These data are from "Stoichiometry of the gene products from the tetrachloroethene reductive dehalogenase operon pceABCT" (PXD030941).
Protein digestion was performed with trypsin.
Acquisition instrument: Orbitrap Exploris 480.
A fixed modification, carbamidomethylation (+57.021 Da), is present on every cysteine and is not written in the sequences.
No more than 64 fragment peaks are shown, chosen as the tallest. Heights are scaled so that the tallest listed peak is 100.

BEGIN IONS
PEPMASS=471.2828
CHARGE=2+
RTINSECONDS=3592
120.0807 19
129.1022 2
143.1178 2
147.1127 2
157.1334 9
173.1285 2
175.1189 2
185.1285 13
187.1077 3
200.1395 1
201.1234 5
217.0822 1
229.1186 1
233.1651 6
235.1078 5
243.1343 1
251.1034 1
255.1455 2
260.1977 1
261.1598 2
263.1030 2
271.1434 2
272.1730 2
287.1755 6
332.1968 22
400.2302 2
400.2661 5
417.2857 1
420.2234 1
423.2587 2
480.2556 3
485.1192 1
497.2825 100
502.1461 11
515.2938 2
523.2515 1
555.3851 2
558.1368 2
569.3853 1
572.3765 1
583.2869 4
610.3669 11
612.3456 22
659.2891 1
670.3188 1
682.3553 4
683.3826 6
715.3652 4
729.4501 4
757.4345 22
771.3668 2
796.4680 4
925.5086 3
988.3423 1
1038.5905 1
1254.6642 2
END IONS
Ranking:
1. ALFIPGAPR (99%)
Elemental formula: C45H72N12O10
Calculated monoisotopic mass: 940.5494 Da
Intensity explained: 62%
Bonds covered: 6 of 8
Precursor neutral mass: 940.551 Da
Peptide ends: one end was not made by the enzyme
Order not shown by the fragments: A1-L2, G6-A7
Identified fragments:
F immonium 120.0807
a2 157.1334
y1 175.1189
b2 185.1285
internal-LF-CO 233.1651
y2-NH3 255.1455
internal-LF 261.1598
y2 272.1730
b3 332.1968
y4 400.2302
y5-NH3 480.2556
y5 497.2825
y6 610.3669
y7 757.4345